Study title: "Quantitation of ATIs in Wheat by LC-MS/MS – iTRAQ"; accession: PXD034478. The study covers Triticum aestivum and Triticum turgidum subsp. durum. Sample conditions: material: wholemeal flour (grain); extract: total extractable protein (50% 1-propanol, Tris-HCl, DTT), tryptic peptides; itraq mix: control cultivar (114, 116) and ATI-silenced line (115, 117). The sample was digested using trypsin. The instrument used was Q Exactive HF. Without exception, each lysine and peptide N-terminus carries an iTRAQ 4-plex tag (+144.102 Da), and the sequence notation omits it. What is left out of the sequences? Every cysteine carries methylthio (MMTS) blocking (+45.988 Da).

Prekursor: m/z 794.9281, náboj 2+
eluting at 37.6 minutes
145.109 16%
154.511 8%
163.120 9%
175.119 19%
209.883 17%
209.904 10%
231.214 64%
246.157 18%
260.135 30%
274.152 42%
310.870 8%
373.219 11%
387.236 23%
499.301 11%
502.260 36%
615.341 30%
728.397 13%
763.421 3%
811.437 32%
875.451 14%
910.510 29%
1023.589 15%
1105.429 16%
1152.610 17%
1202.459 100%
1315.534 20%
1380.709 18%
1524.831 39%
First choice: DIELVM[Oxidation]TQAGVPR (confidence 0.99)
Modified residues: oxidation on M6
Elemental formula: C65[13C]3H117N18[15N]O22S
Theoretical neutral mass: 1587.8412 Da
Backbone bonds with an ion: 8 of 12
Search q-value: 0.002
Identified fragments: 175.119 -> y1, 499.301 -> y5, 728.397 -> y7, 875.451 -> y8, 260.135 -> b1, 373.219 -> b2, 502.260 -> b3, 615.341 -> b4, 811.437 -> y8-CH4SO, 910.510 -> y9-CH4SO, 1023.589 -> y10-CH4SO, 145.109 -> cleaved tag